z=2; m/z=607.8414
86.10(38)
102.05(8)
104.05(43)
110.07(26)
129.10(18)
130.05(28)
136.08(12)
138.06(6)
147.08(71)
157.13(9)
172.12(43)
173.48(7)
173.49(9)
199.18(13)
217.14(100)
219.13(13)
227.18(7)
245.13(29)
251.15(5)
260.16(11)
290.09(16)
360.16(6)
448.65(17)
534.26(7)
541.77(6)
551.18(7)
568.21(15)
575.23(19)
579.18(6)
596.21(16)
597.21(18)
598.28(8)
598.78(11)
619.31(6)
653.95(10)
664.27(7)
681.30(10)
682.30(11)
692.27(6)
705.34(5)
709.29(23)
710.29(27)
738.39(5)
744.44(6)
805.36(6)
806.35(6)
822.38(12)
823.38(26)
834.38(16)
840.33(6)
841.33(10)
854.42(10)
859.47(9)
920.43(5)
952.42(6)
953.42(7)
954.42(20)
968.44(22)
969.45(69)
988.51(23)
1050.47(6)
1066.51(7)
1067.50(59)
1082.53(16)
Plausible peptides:
1. ILEDTQAVRAV | 90%
Mass error: +1.3 ppm | Intensity explained: 9% | Species: Homo sapiens | Order not fixed by the main ion series: T5-V11
Identified fragments:
86.10(38) (imm L/I)
102.05(8) (imm E)
104.05(43) (?)
110.07(26) (?)
129.10(18) (?)
130.05(28) (?)
136.08(12) (?)
138.06(6) (?)
147.08(71) (?)
157.13(9) (?)
172.12(43) (?)
173.48(7) (?)
173.49(9) (?)
199.18(13) (a2+)
217.14(100) (?)
219.13(13) (?)
227.18(7) (b2+)
245.13(29) (?)
251.15(5) (?)
260.16(11) (?)
290.09(16) (?)
360.16(6) (?)
448.65(17) (?)
534.26(7) (?)
541.77(6) (?)
551.18(7) (?)
568.21(15) (?)
575.23(19) (?)
579.18(6) (?)
596.21(16) (?)
597.21(18) (?)
598.28(8) (?)
598.78(11) (?)
619.31(6) (?)
653.95(10) (?)
664.27(7) (?)
681.30(10) (?)
682.30(11) (?)
692.27(6) (?)
705.34(5) (?)
709.29(23) (?)
710.29(27) (?)
738.39(5) (?)
744.44(6) (y7+)
805.36(6) (?)
806.35(6) (?)
822.38(12) (?)
823.38(26) (?)
834.38(16) (?)
840.33(6) (?)
841.33(10) (?)
854.42(10) (?)
859.47(9) (y8+)
920.43(5) (?)
952.42(6) (?)
953.42(7) (?)
954.42(20) (?)
968.44(22) (?)
969.45(69) (?)
988.51(23) (y9+)
1050.47(6) (?)
1066.51(7) (?)
1067.50(59) (?)
1082.53(16) (?)
Probably co-isolated: MLDDNNHLIQ/2 at m/z 606.79, with 147.08 is y1+, 245.13 is b2+, 260.16 is y2+, 360.16 is b3+, 738.39 is y6+, 840.33 is b7+, 968.44 is y8+, 1066.51 is b9+

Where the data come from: The analysed material came from Homo sapiens. Experimental condition: run type: fraction series; strain: SK-N-MC expressing HLA-A*02:01; material: cells; health: Ewing sarcoma; treatment: interferon gamma; dose: 100 IU/mL; time: 24 h; extract: HLA class I peptides (bb7.2 immunoprecipitation); fraction: 5. Enzyme: none (no digestion step). MS2 spectra: HCD, acquired on Orbitrap Fusion.